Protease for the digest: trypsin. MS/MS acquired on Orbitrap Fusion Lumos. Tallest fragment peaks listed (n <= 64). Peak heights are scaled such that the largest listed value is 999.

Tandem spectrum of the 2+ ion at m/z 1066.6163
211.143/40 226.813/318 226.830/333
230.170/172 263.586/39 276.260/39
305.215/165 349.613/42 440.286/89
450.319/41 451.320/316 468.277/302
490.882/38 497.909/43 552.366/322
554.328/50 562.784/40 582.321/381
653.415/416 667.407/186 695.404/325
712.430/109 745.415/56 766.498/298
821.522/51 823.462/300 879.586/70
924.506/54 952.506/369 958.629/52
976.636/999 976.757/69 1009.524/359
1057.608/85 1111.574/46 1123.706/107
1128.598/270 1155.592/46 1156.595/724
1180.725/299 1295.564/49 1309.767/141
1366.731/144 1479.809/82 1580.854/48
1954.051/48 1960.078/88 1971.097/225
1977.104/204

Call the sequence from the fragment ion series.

The neutral mass of the precursor (m/z 1066.6163, 2+) is 2131.218 Da.

Reading from the C-terminal end, the y series starts at water plus a proton (19.018):
y1 451.320: +432.302 = K(+304.21)
y2 552.366: +101.046 = T
y3 653.415: +101.049 = T
y4 766.498: +113.083 = L/I
y5 879.586: +113.088 = L/I
y6 976.636: +97.050 = P
y7 1123.706: +147.070 = F
y8 1180.725: +57.019 = G
y9 1309.767: +129.042 = E
How far from the last y ion to MH+? 822.46 = a gap, not read here

The b-ion series, read from the N-terminus, with a start of 1.007 (one proton):
b1 468.277: +467.270 = Y with the terminal +304.21
b2 582.321: +114.044 = N
b3 695.404: +113.083 = L/I
b4 823.462: +128.058 = Q
b5 952.506: +129.044 = E
b6 1009.524: +57.018 = G
b7 1156.595: +147.071 = F
b9 1366.731: +210.136 = a gap (could be L/I + P, in either order)
b10 1479.809: +113.078 = L/I
b11 1580.854: +101.045 = T
Gap from the last b ion to MH+ - H2O: 533.36 = a gap (could be K(+304.21) + T, in either order)

The spectrum matches [TMTpro]-YNLQEGFPLLTTK[TMTpro], whose calculated mass is 2131.217 Da. The mass differences alone cannot distinguish L from I.

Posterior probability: 0.99
Fragment assignments:
451.320,y(1)+
552.366,y(2)+
653.415,y(3)+
766.498,y(4)+
879.586,y(5)+
976.636,y(6)+
1123.706,y(7)+
1180.725,y(8)+
1309.767,y(9)+
468.277,b(1)+
582.321,b(2)+
695.404,b(3)+
823.462,b(4)+
952.506,b(5)+
1009.524,b(6)+
1156.595,b(7)+
1366.731,b(9)+
1479.809,b(10)+
1580.854,b(11)+
958.629,y(6)-H2O+
440.286,a(1)+
554.328,a(2)+
667.407,a(3)+
924.506,a(5)+
1128.598,a(7)+
1057.608,p-H2O++
211.143,internal-PL
305.215,cleaved tag